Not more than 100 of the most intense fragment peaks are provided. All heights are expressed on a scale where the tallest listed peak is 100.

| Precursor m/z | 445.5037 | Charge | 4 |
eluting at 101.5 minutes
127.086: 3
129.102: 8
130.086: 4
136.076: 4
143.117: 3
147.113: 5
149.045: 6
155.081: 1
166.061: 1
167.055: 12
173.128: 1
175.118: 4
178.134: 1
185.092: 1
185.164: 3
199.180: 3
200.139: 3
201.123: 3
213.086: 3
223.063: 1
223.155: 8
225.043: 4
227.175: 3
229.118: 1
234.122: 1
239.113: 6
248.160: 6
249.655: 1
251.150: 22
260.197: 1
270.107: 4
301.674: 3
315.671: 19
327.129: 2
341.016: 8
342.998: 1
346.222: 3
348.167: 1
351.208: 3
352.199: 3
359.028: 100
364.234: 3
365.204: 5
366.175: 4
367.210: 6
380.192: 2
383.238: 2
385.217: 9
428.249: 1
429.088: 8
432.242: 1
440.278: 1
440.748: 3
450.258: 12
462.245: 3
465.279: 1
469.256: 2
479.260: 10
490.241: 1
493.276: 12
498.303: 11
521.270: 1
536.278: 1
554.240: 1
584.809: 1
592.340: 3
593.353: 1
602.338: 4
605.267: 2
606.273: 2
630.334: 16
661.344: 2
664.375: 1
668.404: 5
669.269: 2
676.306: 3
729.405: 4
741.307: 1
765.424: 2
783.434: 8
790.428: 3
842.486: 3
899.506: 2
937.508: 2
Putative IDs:
1. HLIEHVLGPN(deam)GLLHTK (confidence 0.99)
Modified residues: deamidation on N10
Formula: C81H131N23O22
Calculated mass: 1777.9839 Da
Species: Saccharomyces cerevisiae
Neutral mass: 1777.986 Da
Order not fixed by the main ion series: H1-L2
Marked peaks:
129.102	y1-H2O
130.086	y1-NH3
147.113	y1
223.155	a2
248.160	y2
249.655	y4++
251.150	b2
270.107	internal GPN(deam)
315.671	b5++
327.129	internal GPN(deam)G
346.222	b3-H2O
348.167	internal EHV-H2O
352.199	internal LHT
364.234	b3
365.204	b6++
366.175	internal EHV
367.210	y3-H2O
380.192	internal IEH
385.217	y3
440.748	y8++
450.258	b8++
465.279	a4
469.256	y9++
479.260	internal IEHV
493.276	b4
498.303	y4
584.809	b11++
602.338	a5
630.334	b5
668.404	y6
729.405	b6
765.424	y7-H2O
783.434	y7
842.486	b7
899.506	b8
937.508	y9

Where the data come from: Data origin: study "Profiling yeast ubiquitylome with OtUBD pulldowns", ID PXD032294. Organism: Saccharomyces cerevisiae. Sample conditions: material: whole cell lysate, affinity pulldown eluate; medium: YPD; time: mid-exponential phase. The proteins were cleaved with trypsin. Analysis was carried out on Q Exactive.